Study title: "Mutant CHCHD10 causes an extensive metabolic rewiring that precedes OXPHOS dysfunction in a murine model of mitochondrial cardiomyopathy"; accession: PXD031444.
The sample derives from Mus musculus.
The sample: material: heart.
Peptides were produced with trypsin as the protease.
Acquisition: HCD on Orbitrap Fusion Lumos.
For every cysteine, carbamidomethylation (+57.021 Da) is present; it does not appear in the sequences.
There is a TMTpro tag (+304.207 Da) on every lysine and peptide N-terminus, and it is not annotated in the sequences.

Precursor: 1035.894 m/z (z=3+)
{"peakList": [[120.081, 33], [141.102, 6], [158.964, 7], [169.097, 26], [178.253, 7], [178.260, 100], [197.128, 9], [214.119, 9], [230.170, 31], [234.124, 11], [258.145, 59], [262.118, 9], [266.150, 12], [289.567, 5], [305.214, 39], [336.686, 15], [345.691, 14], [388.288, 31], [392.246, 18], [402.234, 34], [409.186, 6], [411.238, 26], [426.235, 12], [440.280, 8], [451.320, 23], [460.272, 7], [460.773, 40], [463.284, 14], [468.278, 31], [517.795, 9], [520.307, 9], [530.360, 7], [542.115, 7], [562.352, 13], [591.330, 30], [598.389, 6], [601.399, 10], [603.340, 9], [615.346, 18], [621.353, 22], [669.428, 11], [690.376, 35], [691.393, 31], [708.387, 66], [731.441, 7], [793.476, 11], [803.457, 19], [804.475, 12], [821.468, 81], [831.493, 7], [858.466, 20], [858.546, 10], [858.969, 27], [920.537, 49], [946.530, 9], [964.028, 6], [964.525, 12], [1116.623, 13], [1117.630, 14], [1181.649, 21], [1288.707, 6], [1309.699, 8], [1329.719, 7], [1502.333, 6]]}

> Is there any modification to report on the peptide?
Yes. Mods: oxidation on M14.

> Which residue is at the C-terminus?
It is alanine (A).

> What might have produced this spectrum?
SAGTSLVNFFSSLM[Oxidation]NLEEKPAPAA
Confidence: 0.90

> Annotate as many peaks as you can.
821.468 -> b6; 708.387 -> b5; 258.145 -> y3; 920.537 -> b7; 305.214 -> tag ion; 690.376 -> b5-H2O; 120.081 -> F immonium; 691.393 -> int(EEK); 621.353 -> b4; 1181.649 -> b9; 803.457 -> b6-H2O; 392.246 -> b1; 1117.630 -> y8 13C; 463.284 -> b2; 1116.623 -> y8; 266.150 -> int(PAP); 426.235 -> y5; 804.475 -> int(LEEK); 793.476 -> a6; 858.546 -> y6; 601.399 -> int(KPA); 520.307 -> b3; 603.340 -> b4-H2O; 409.186 -> int(NFF)